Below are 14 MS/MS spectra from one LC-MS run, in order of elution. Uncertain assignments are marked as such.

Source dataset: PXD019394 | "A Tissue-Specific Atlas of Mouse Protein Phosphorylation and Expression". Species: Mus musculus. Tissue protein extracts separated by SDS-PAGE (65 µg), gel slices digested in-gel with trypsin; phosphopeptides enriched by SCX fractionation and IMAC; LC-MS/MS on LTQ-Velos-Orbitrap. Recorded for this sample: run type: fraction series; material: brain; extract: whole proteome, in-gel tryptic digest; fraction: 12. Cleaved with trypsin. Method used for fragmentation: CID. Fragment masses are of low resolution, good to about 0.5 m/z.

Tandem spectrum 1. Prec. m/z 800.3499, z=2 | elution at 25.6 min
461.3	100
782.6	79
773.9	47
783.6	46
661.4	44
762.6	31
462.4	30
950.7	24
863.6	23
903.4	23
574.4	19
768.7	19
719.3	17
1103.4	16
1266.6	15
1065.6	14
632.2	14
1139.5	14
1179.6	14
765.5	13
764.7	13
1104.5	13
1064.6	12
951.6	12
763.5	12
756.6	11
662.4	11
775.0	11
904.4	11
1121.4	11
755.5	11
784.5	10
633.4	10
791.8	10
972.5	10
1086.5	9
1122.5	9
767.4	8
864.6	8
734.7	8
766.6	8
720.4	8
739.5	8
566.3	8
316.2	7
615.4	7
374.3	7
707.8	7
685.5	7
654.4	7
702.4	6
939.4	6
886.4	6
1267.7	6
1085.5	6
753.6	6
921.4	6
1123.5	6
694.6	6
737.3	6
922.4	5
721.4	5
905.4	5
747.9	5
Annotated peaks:
m/z 374.3: y3+
m/z 461.3: y4+
m/z 574.4: y5+
m/z 661.4: y6+
m/z 762.6: y7+
m/z 863.6: y8+
m/z 950.7: y9+
m/z 1064.6: y10+
m/z 1179.6: y11+
m/z 1266.6: y12+
m/z 737.3: b7+
m/z 939.4: b9+
m/z 1139.5: b11+
m/z 316.2: b3-H2O+
m/z 632.2: b6-H2O+
m/z 719.3: b7-H2O+
m/z 921.4: b9-H2O+
m/z 1121.4: b11-H2O+
m/z 462.4: y4+ isotope
m/z 662.4: y6+ isotope
m/z 763.5: y7+ isotope
m/z 864.6: y8+ isotope
m/z 951.6: y9+ isotope
m/z 1267.7: y12+ isotope
Sequences that fit:
1) EGM[Oxidation]SN[Deamidated]NSTTSISQAR: 65%
2) EGM[Oxidation]SNN[Deamidated]STTSISQAR: 35%
Positional isomers that this scan does not fully resolve.

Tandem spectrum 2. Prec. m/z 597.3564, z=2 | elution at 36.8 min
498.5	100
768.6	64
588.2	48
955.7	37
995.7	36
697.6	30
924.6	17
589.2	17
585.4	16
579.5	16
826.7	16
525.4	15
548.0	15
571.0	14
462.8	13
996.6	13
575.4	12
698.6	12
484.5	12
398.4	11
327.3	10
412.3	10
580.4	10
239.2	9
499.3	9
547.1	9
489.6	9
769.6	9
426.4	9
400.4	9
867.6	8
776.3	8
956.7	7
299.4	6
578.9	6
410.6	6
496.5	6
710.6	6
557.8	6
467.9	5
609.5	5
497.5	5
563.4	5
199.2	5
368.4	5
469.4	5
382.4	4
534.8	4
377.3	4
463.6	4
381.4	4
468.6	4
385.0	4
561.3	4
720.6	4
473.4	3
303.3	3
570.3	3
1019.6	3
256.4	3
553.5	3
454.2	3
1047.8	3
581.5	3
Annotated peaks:
m/z 412.3: y3+
m/z 525.4: y4+
m/z 697.6: y6+
m/z 768.6: y7+
m/z 385.0: y7++
m/z 867.6: y8+
m/z 924.6: y9+
m/z 462.8: y9++
m/z 995.7: y10+
m/z 498.5: y10++
m/z 548.0: y11++
m/z 199.2: b2+
m/z 327.3: b4+
m/z 426.4: b5+
m/z 1047.8: b11+
m/z 579.5: y5-NH3+
m/z 489.6: y10-H2O++
m/z 299.4: a4+
m/z 398.4: a5+
m/z 588.2: precursor-H2O++
m/z 698.6: y6+ isotope
m/z 769.6: y7+ isotope
m/z 996.6: y10+ isotope
Sequences that fit:
1) VVAGVATALAH[Carbamidomethyl]K: 70%

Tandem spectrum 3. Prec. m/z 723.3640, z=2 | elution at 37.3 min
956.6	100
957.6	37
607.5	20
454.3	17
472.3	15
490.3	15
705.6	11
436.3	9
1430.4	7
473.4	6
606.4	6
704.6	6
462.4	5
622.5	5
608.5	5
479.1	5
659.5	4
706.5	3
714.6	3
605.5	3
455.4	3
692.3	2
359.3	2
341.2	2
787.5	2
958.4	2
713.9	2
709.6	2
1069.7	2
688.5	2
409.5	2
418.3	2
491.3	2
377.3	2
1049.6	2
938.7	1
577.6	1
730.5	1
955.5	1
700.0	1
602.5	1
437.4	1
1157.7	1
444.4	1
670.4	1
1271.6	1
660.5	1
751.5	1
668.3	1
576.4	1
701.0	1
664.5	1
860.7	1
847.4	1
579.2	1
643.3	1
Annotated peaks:
m/z 473.4: y4+
m/z 602.5: y5+
m/z 659.5: y6+
m/z 956.6: y9+
m/z 479.1: y9++
m/z 622.5: y12++
m/z 490.3: b5+
m/z 787.5: b8+
m/z 359.3: b4-H2O+
m/z 472.3: b5-H2O+
m/z 462.4: a5+
m/z 714.6: precursor-H2O++
m/z 491.3: b5+ isotope
m/z 660.5: y6+ isotope
m/z 957.6: y9+ isotope
Sequences that fit:
1) TTSSIPEAGEGQIR: 99%
Mods: none; Calculated monoisotopic mass: 1444.7158 Da; Matched intensity: 61%

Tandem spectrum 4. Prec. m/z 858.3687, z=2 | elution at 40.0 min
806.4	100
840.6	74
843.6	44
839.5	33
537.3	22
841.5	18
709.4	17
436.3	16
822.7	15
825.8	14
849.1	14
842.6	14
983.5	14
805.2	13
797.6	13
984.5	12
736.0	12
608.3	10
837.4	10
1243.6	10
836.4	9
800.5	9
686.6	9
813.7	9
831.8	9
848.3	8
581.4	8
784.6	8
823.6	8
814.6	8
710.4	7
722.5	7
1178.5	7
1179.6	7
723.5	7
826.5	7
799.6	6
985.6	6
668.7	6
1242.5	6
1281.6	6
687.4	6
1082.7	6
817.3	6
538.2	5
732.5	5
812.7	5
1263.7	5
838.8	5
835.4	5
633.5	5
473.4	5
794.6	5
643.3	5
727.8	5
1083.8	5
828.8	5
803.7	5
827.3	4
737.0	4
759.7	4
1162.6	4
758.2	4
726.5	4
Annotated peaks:
m/z 436.3: y3+
m/z 537.3: y4+
m/z 608.3: y5+
m/z 722.5: y6+
m/z 836.4: y7+
m/z 983.5: y8+
m/z 1082.7: y9+
m/z 1242.5: y10+
m/z 686.6: y11++
m/z 736.0: y12++
m/z 473.4: b4+
m/z 633.5: b5+
m/z 732.5: b6+
m/z 1178.5: b10+
m/z 849.1: precursor-H2O++
m/z 538.2: y4+ isotope
m/z 1083.8: y9+ isotope
Sequences that fit:
1) MIVEC[Carbamidomethyl]VM[Oxidation]NNATC[Carbamidomethyl]TR with an M+1 precursor: 45%
2) MIVEC[Carbamidomethyl]VM[Oxidation]N[Deamidated]NATC[Carbamidomethyl]TR: 30%
3) MIVEC[Carbamidomethyl]VM[Oxidation]NN[Deamidated]ATC[Carbamidomethyl]TR: 15%

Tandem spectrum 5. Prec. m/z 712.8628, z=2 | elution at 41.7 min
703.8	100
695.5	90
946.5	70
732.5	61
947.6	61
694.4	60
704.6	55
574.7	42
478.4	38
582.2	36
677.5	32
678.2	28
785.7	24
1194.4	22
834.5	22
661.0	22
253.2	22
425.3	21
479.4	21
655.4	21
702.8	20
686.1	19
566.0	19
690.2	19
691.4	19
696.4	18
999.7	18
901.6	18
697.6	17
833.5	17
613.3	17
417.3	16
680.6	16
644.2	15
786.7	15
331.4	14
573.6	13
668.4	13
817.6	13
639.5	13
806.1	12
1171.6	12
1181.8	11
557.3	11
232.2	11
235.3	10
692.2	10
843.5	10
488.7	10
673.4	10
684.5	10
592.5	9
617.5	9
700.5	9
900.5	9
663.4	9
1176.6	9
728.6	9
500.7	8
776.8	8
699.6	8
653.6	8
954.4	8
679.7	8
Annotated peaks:
m/z 253.2: y2+
m/z 478.4: y4+
m/z 728.6: y6+
m/z 785.7: y7+
m/z 900.5: y8+
m/z 999.7: y9+
m/z 582.2: y10++
m/z 425.3: b3+
m/z 639.5: b5+
m/z 833.5: b7+
m/z 946.5: b8+
m/z 1171.6: b10+
m/z 703.8: precursor-H2O++
m/z 786.7: y7+ isotope
Sequences that fit:
1) NFYVDGHIPKPH with an M+1 precursor: 99%
Mods: none; Calculated monoisotopic mass: 1422.7044 Da; Matched intensity: 29%

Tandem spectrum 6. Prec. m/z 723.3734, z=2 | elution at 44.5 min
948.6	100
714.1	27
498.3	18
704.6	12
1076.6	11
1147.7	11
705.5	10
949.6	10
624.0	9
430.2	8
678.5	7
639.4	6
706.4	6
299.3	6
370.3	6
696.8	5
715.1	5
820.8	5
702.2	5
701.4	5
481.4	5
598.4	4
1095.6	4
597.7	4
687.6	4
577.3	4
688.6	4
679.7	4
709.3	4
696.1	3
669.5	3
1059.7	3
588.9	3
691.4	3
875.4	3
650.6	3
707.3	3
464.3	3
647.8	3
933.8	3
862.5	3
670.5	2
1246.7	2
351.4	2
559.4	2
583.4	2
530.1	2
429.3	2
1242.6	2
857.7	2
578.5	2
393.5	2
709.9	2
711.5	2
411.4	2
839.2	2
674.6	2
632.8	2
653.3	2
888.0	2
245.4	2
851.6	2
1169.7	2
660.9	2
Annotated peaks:
m/z 351.4: y3+
m/z 464.3: y4+
m/z 948.6: y9+
m/z 1076.6: y10+
m/z 1147.7: y11+
m/z 1246.7: y12+
m/z 624.0: y12++
m/z 299.3: b3+
m/z 370.3: b4+
m/z 498.3: b5+
m/z 709.3: b8+
m/z 1095.6: b11+
m/z 1242.6: b12+
m/z 1059.7: y10-NH3+
m/z 481.4: b5-NH3+
m/z 577.3: b6-H2O+
m/z 691.4: b8-H2O+
m/z 949.6: y9+ isotope
Sequences that fit:
1) AQVAQPGGD[Carbamidomethyl]TIFGK: 70%

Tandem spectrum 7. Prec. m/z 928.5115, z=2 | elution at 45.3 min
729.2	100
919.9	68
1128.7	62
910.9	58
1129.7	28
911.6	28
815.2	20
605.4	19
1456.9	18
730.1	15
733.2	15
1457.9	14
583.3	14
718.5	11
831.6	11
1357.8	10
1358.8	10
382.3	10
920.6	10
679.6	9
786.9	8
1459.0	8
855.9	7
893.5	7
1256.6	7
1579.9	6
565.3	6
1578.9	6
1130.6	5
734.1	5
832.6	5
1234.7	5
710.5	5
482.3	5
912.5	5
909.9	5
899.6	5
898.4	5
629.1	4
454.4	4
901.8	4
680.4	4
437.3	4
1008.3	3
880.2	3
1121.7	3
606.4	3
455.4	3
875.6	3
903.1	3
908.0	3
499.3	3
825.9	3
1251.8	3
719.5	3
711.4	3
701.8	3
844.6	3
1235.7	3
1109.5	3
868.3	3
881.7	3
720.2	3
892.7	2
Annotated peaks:
m/z 605.4: y6+
m/z 718.5: y7+
m/z 831.6: y8+
m/z 1128.7: y11+
m/z 1256.6: y12+
m/z 629.1: y12++
m/z 1357.8: y13+
m/z 679.6: y13++
m/z 1456.9: y14+
m/z 729.2: y14++
m/z 815.2: y16++
m/z 499.3: b5+
m/z 1251.8: b12+
m/z 382.3: b4-H2O+
m/z 482.3: b5-NH3+
m/z 583.3: b6-NH3+
m/z 710.5: b7-H2O+
m/z 1121.7: b11-NH3+
m/z 1234.7: b12-NH3+
m/z 1578.9: b15-NH3+
m/z 919.9: precursor-H2O++
m/z 606.4: y6+ isotope
m/z 719.5: y7+ isotope
m/z 832.6: y8+ isotope
m/z 1129.7: y11+ isotope
m/z 1235.7: b12-NH3+ isotope
m/z 1358.8: y13+ isotope
m/z 1457.9: y14+ isotope
m/z 1579.9: b15-NH3+ isotope
Sequences that fit:
1) QVGN[Deamidated]VTKPTVIISQEGGK: 98%
Mods: deamidation on N4; Calculated monoisotopic mass: 1855.0051 Da; Matched intensity: 65%

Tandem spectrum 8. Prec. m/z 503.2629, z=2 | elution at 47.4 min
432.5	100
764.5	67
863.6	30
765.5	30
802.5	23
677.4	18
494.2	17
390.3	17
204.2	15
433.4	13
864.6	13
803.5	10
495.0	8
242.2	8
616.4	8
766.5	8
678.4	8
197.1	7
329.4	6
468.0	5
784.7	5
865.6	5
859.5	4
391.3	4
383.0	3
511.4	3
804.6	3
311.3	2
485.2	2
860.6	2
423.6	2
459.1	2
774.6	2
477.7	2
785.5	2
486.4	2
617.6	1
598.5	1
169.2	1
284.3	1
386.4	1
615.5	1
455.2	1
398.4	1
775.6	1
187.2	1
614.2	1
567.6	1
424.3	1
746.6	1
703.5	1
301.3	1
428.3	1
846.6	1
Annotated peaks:
m/z 204.2: y2+
m/z 390.3: y3+
m/z 677.4: y5+
m/z 764.5: y6+
m/z 383.0: y6++
m/z 863.6: y7+
m/z 432.5: y7++
m/z 468.0: y8++
m/z 242.2: b3+
m/z 329.4: b4+
m/z 616.4: b6+
m/z 802.5: b7+
m/z 859.5: b8+
m/z 311.3: b4-H2O+
m/z 485.2: b5-H2O+
m/z 494.2: precursor-H2O++
m/z 391.3: y3+ isotope
m/z 617.6: b6+ isotope
m/z 678.4: y5+ isotope
m/z 765.5: y6+ isotope
m/z 803.5: b7+ isotope
m/z 860.6: b8+ isotope
m/z 864.6: y7+ isotope
Sequences that fit:
1) AAVSC[Propionamide]LWGK: 75%

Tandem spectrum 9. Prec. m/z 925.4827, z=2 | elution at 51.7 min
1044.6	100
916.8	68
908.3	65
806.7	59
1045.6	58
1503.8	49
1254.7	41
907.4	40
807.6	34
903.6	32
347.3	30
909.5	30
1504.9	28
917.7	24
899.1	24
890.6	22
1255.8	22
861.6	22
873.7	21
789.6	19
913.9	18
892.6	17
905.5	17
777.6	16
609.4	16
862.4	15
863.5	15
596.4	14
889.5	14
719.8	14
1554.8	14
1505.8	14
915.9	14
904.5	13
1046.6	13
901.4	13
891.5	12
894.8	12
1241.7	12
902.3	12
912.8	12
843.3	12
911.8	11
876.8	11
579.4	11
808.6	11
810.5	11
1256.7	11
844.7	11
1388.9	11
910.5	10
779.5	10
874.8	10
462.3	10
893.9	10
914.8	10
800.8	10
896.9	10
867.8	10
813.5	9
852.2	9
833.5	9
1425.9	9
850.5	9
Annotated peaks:
m/z 347.3: y3+
m/z 462.3: y4+
m/z 609.4: y5+
m/z 850.5: y7+
m/z 1044.6: y9+
m/z 1254.7: y11+
m/z 1425.9: y13+
m/z 777.6: y14++
m/z 861.6: y16++
m/z 596.4: b6+
m/z 806.7: b8+
m/z 903.6: b9+
m/z 1241.7: b12+
m/z 1388.9: b13+
m/z 1503.8: b14+
m/z 833.5: y7-NH3+
m/z 789.6: b8-NH3+
m/z 579.4: b6-NH3+ or y10++
m/z 916.8: precursor-H2O++
m/z 807.6: b8+ isotope
m/z 904.5: b9+ isotope
m/z 1045.6: y9+ isotope
m/z 1255.8: y11+ isotope
m/z 1504.9: b14+ isotope
Sequences that fit:
1) KPAQGNPLPPQIFN[Deamidated]GDR: 99%
Mods: deamidation on N14; Calculated monoisotopic mass: 1848.9482 Da; Matched intensity: 52%

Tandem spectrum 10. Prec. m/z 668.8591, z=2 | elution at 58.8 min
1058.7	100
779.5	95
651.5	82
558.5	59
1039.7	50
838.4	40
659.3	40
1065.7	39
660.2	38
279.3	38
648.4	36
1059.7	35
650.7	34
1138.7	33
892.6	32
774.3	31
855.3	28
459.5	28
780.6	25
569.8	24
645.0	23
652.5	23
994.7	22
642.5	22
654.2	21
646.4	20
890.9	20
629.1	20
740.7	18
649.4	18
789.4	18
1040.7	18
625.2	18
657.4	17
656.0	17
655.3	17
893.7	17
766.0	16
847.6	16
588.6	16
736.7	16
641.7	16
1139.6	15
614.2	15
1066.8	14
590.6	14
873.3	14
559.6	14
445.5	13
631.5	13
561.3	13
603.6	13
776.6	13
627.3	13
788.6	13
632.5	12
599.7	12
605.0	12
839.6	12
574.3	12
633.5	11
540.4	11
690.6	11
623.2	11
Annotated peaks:
m/z 590.6: y5+
m/z 776.6: y7+
m/z 847.6: y8+
m/z 994.7: y9+
m/z 1065.7: y10+
m/z 561.3: b5+
m/z 648.4: b6+
m/z 1058.7: b10-H2O+
m/z 649.4: b6+ isotope
m/z 1059.7: b10-H2O+ isotope
m/z 1066.8: y10+ isotope
Sequences that fit:
1) [Carbamidomethyl]-TLAFASVDLTNK: 35%

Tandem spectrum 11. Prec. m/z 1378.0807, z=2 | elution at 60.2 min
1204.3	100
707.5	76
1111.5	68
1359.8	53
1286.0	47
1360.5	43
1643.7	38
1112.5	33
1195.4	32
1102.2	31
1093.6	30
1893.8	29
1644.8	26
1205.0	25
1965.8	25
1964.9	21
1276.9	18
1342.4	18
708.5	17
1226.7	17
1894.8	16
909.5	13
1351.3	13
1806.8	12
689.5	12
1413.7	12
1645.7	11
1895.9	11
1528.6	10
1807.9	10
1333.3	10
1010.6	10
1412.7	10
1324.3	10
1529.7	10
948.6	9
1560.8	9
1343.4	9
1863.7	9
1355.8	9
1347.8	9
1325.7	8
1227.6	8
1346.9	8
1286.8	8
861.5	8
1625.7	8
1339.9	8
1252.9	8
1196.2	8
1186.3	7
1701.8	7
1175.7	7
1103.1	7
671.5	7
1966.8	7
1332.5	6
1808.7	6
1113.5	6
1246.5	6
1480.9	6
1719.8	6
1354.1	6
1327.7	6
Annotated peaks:
m/z 707.5: y6+
m/z 909.5: y8+
m/z 1010.6: y9+
m/z 1111.5: y10+
m/z 1226.7: y11+
m/z 1412.7: y12+
m/z 1719.8: y14+
m/z 1806.8: y15+
m/z 1893.8: y16+
m/z 1964.9: y17+
m/z 1102.2: y19++
m/z 1175.7: y20++
m/z 1204.3: y21++
m/z 1286.0: y22++
m/z 689.5: b6+
m/z 861.5: b8+
m/z 948.6: b9+
m/z 1195.4: b11+
m/z 1342.4: b12+
m/z 1528.6: b13+
m/z 1643.7: b14+
m/z 1701.8: y14-H2O+
m/z 671.5: b6-H2O+
m/z 1625.7: b14-H2O+
m/z 708.5: y6+ isotope
m/z 1112.5: y10+ isotope
m/z 1227.6: y11+ isotope
m/z 1343.4: b12+ isotope
m/z 1529.7: b13+ isotope
m/z 1644.8: b14+ isotope
m/z 1807.9: y15+ isotope
m/z 1894.8: y16+ isotope
m/z 1965.8: y17+ isotope
Sequences that fit:
1) SPYGFHTASSC[Carbamidomethyl]FWDTTSDGTC[Carbamidomethyl]TIR with an M+1 precursor: 99%
Mods: carbamidomethylation on C11 and carbamidomethylation on C21; Calculated monoisotopic mass: 2753.1486 Da; Matched intensity: 66%

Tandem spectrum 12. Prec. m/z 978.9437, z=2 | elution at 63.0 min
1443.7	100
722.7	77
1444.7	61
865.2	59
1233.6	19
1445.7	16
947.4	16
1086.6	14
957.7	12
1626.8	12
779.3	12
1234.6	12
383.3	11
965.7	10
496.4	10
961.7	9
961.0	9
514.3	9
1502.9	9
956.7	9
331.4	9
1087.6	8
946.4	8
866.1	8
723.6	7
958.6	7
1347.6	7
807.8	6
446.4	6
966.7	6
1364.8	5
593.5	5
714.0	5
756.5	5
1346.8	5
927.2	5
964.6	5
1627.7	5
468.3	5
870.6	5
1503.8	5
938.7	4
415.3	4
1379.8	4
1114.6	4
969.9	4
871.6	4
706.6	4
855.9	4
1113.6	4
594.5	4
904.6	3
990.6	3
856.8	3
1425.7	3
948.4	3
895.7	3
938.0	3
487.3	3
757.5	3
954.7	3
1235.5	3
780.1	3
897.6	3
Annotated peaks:
m/z 331.4: y3+
m/z 446.4: y4+
m/z 756.5: y6+
m/z 957.7: y8+
m/z 1086.6: y9+
m/z 1233.6: y10+
m/z 1443.7: y12+
m/z 722.7: y12++
m/z 779.3: y13++
m/z 865.2: y15++
m/z 514.3: b5+
m/z 1087.6: b10+
m/z 1364.8: b12+
m/z 1626.8: b14+
m/z 1425.7: y12-H2O+
m/z 383.3: b4-H2O+
m/z 496.4: b5-H2O+
m/z 706.6: b7-H2O+
m/z 1347.6: b12-NH3+
m/z 757.5: y6+ isotope
m/z 958.6: y8+ isotope
m/z 1234.6: y10+ isotope
m/z 1444.7: y12+ isotope
m/z 1627.7: b14+ isotope
Sequences that fit:
1) EVN[Deamidated]GLPIM[Oxidation]ESNYFDPSK: 85%
Mods: deamidation on N3 and oxidation on M8; Calculated monoisotopic mass: 1955.8823 Da; Matched intensity: 68%

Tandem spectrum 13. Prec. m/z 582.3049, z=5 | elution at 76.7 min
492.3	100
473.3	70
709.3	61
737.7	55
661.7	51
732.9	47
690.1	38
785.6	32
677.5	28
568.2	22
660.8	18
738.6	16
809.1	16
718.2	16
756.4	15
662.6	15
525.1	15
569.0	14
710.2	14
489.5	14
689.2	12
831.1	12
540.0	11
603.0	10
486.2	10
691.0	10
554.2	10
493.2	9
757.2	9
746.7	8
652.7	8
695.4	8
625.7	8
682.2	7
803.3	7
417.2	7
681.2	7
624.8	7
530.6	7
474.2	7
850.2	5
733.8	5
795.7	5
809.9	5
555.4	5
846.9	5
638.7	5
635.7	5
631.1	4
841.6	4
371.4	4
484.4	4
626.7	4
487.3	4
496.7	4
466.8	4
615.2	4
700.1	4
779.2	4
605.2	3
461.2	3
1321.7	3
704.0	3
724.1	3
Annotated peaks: nothing assigned
Sequences that fit: no peptide assigned

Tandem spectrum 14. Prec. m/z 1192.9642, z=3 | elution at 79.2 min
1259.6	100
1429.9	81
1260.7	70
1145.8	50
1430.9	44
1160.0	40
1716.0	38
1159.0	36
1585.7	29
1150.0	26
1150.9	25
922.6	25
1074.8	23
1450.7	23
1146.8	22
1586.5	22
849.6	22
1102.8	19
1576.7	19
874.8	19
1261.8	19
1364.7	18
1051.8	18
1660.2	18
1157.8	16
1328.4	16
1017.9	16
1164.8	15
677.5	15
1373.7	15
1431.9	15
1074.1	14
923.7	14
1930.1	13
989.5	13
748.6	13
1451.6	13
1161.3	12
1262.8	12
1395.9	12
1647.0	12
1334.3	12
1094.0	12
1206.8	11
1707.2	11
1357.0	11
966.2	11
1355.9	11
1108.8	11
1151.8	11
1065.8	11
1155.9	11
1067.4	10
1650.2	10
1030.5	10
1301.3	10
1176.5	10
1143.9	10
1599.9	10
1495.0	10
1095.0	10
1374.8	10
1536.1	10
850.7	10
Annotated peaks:
m/z 677.5: y6+
m/z 748.6: y7+
m/z 849.6: y8+
m/z 1145.8: y11+
m/z 1259.6: y12+
m/z 1429.9: y14+
m/z 1599.9: y16+
m/z 966.2: y19++
m/z 1328.4: y27++
m/z 922.6: b8+
m/z 1647.0: b16+
m/z 874.8: b17++
m/z 989.5: b19++
m/z 1074.8: b21++
m/z 1160.0: b23++
m/z 1364.7: b27++
m/z 1450.7: b29++
m/z 1065.8: b21-H2O++
m/z 1355.9: b27-H2O++ or y13-NH3+
m/z 850.7: y8+ isotope
m/z 923.7: b8+ isotope
m/z 1146.8: y11+ isotope
m/z 1260.7: y12+ isotope
m/z 1430.9: y14+ isotope
Sequences that fit:
1) FAAEEFKVPAATSAIITN[Deamidated]DGIGINPAQTAGNVFLK: 40%
2) FAAEEFKVPAATSAIITNDGIGIN[Deamidated]PAQTAGNVFLK: 35%
3) FAAEEFKVPAATSAIITNDGIGINPAQTAGNVFLK with an M+1 precursor: 10%